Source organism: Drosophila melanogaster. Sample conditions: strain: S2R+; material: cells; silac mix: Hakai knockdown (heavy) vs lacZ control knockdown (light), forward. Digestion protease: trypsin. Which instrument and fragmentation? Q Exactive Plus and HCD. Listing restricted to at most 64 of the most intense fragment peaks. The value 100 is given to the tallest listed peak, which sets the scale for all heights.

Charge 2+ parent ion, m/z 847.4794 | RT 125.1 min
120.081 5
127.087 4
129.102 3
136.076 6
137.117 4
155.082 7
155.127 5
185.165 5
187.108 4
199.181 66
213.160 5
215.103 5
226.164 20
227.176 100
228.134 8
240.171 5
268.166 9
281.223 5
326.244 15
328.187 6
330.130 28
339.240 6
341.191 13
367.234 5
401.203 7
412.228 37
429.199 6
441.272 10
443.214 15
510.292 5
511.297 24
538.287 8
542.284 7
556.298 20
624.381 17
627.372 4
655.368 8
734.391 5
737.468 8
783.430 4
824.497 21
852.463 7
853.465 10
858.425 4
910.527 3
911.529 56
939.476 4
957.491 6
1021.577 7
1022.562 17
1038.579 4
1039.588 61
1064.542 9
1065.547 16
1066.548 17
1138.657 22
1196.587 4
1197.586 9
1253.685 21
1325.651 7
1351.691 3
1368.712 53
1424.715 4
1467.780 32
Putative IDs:
#1 LLVDDVQSSLLVADAK[+8.0142] - 99%
Monoisotopic mass: 1692.9389 Da; Mass error: +3.1 ppm; Share of listed intensity explained: 82%; Residues whose order the peaks leave open: none
Peak labels: [(137.117, "y1-H2O"), (155.127, "y1"), (185.165, "int. LV-CO"), (187.108, "int. VD-CO"), (199.181, "a2"), (213.160, "int. LV"), (215.103, "int. VD"), (226.164, "y2"), (227.176, "b2"), (228.134, "int. VQ"), (326.244, "b3"), (328.187, "int. LVD"), (330.130, "int. VDD"), (341.191, "y3"), (412.228, "y4"), (429.199, "int. VDDV"), (441.272, "b4"), (443.214, "int. LVDD"), (511.297, "y5"), (538.287, "b5-H2O"), (556.298, "b5"), (624.381, "y6"), (627.372, "a6"), (655.368, "b6"), (734.391, "y14++"), (737.468, "y7"), (783.430, "b7"), (824.497, "y8"), (911.529, "y9"), (939.476, "b9-H2O"), (957.491, "b9"), (1021.577, "y10-H2O"), (1022.562, "y10-NH3"), (1039.588, "y10"), (1138.657, "y11"), (1253.685, "y12"), (1351.691, "y13-NH3"), (1368.712, "y13"), (1467.780, "y14")]